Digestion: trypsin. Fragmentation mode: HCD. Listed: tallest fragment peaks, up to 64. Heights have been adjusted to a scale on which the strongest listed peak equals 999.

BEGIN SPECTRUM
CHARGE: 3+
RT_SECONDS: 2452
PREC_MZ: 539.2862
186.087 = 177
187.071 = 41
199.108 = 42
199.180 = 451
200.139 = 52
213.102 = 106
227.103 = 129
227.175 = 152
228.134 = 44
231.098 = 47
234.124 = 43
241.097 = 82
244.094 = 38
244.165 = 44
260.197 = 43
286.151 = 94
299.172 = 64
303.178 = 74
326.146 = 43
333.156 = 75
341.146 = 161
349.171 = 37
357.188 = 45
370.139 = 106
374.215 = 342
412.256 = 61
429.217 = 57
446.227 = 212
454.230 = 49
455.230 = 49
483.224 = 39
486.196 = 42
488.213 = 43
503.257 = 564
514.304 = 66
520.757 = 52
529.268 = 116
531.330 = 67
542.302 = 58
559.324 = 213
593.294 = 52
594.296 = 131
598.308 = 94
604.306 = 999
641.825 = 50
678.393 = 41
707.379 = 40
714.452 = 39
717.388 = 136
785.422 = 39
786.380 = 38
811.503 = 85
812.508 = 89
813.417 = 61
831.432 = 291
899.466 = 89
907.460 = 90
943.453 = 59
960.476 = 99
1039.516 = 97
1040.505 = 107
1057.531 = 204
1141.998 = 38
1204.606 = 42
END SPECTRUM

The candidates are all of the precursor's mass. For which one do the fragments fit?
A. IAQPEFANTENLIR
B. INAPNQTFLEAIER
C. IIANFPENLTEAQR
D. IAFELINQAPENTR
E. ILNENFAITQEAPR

Option: C; peptide: IIANFPENLTEAQR. b and y ion matches: 0 for A, 2 for B, 15 for C, 0 for D and 1 for E.

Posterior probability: 99%
Identified fragments: 186.087 (int(AN)), 199.108 (int(PE-CO)), 199.180 (a2), 200.139 (int(NL-CO)), 227.103 (int(PE)), 227.175 (b2), 228.134 (int(NL)), 231.098 (int(TE)), 244.094 (int(EN)), 286.151 (y2-NH3), 299.172 (int(IAN)), 303.178 (y2), 333.156 (int(ANF)), 341.146 (int(PEN)), 357.188 (y3-NH3), 374.215 (y3), 412.256 (b4), 454.230 (int(PENL)), 488.213 (int(NFPE)), 503.257 (y4), 520.757 (y9-NH3++), 529.268 (y9++), 531.330 (a5), 542.302 (b5-NH3), 559.324 (b5), 604.306 (y5), 717.388 (y6), 785.422 (b7), 813.417 (y7-H2O), 831.432 (y7), 899.466 (b8), 943.453 (y8-NH3), 960.476 (y8), 1039.516 (y9-H2O), 1040.505 (y9-NH3), 1057.531 (y9), 1204.606 (y10)